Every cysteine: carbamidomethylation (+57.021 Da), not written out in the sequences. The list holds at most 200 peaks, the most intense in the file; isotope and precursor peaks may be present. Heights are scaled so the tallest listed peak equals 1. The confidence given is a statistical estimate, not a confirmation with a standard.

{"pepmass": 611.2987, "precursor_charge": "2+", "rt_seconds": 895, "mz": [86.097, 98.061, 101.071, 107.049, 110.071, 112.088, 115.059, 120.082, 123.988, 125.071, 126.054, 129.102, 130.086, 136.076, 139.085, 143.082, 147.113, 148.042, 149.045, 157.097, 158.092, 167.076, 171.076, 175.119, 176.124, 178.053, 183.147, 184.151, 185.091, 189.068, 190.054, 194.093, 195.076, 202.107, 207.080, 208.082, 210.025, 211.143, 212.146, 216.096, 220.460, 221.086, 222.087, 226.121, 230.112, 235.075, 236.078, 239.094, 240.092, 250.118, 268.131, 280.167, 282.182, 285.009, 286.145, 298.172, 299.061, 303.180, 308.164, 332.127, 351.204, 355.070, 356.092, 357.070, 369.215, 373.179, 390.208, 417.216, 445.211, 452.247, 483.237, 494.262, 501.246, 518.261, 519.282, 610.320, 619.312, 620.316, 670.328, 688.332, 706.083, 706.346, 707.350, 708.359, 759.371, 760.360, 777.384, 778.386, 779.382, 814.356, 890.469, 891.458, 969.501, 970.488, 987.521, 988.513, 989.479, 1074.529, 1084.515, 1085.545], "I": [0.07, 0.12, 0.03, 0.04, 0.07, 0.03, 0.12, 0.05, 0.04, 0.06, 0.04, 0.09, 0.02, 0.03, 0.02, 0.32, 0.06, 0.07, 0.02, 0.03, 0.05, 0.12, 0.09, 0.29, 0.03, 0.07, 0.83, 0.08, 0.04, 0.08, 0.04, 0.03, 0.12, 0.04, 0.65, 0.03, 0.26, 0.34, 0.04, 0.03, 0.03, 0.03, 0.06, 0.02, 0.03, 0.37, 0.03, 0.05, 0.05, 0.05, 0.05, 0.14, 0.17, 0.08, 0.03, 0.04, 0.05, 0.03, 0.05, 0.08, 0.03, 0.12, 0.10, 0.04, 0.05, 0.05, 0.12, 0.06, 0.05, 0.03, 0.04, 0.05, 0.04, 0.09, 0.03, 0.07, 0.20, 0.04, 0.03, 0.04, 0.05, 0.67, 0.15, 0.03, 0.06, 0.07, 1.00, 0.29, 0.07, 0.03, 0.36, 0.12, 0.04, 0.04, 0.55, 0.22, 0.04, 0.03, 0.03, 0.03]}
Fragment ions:
175.119 → y1
303.180 → y2
390.208 → y3
518.261 → y4
619.312 → y5
706.346 → y6
777.384 → y7
890.469 → y8
987.521 → y9
494.262 → y9++
235.075 → b2
332.127 → b3
445.211 → b4
158.092 → y1-NH3
373.179 → y3-NH3
501.246 → y4-NH3
688.332 → y6-H2O
759.371 → y7-H2O
760.360 → y7-NH3
969.501 → y9-H2O
970.488 → y9-NH3
171.076 → b2-CH4SO
268.131 → b3-CH4SO
452.247 → b5-CH4SO
207.080 → a2
417.216 → a4
157.097 → internal SP-CO
183.147 → internal PL-CO
185.091 → internal SP
211.143 → internal PL
216.096 → internal QS
230.112 → internal TQ
282.182 → internal PLA
369.215 → internal SPLA
86.097 → Imm-L/I
101.071 → Imm-Q
112.088 → Imm-R-NH3
176.124 → y1 isotope
184.151 → internal PL-CO isotope
208.082 → a2 isotope
212.146 → internal PL isotope
236.078 → b2 isotope
620.316 → y5 isotope
707.350 → y6 isotope
708.359 → y6 2nd isotope
778.386 → y7 isotope
Hits:
#1 M(ox)SPLASTQSQR: 0.99
Calculated mass: 1220.5819 Da
Precursor error: +0.7 ppm
Backbone bonds with an ion: 9 of 10

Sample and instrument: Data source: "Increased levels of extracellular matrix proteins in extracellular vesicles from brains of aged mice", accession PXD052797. The analysed material came from Mus musculus. The study asks how aging changes the amount and protein cargo of extracellular vesicles in the mouse brain. EV fractions were isolated from hemibrains of 4-, 12- and 22-month-old mice (6 per age, both sexes) and profiled by label-free proteomics. Recorded for this sample: strain: C57BL/6J; material: brain extracellular vesicles. Digestion of the proteins employed trypsin. Instrument = Q Exactive HF.